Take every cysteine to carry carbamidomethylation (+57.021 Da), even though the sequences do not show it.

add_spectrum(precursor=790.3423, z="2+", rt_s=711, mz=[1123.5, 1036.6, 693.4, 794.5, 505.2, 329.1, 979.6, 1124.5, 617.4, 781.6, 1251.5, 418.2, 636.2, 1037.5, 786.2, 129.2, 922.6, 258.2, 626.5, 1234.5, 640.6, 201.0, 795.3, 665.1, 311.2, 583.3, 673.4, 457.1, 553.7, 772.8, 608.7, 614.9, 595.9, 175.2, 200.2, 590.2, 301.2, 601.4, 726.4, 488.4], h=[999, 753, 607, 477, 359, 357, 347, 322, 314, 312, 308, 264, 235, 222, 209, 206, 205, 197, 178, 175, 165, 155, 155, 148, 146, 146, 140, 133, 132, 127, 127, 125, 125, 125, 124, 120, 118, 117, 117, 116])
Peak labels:
- 175.2: y1 +R
- 418.2: y4 +GGE
- 505.2: y5 +S
- 636.2: y6 +M
- 693.4: y7 +G
- 794.5: y8 +T
- 922.6: y9 +Q
- 979.6: y10 +G
- 1036.6: y11 +G
- 1123.5: y12 +S
- 1251.5: y13 +Q
- 626.5: y13(2+)
- 726.4: y15(2+) +AE
- 129.2: b2 +AG
- 200.2: b3 +A
- 329.1: b4 +E
- 457.1: b5 +Q
- 601.4: b7 +SG
- 786.2: b9 +GQ
- 1234.5: y13-17
- 617.4: y13-18(2+)
- 311.2: b4-18
- 583.3: b7-18
- 301.2: a4
- 781.6: parent-18(2+)
- 795.3: y8 iso1
- 1037.5: y11 iso1
- 1124.5: y12 iso1
Proposed peptides: {"AGAEQSGGQTGMSGGER": "confident"}
Monoisotopic mass: 1578.6692 Da
Error: +0.5 ppm
Share of listed intensity explained: 83%
Source protein: Tetratricopeptide TPR_4 (Mchl_4149, B7L121)
Protein's organism: Methylorubrum extorquens
Residues whose order the peaks leave open: A1-G2, G14-E16

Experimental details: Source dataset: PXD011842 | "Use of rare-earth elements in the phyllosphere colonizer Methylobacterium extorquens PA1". The sample was taken from Methylorubrum extorquens PA1. Sample details: strain: PA1; material: bacterial cells. The digest was prepared with trypsin. How were the spectra acquired? On Orbitrap Fusion, using HCD. MS2 resolution: low (0.5 m/z tolerance).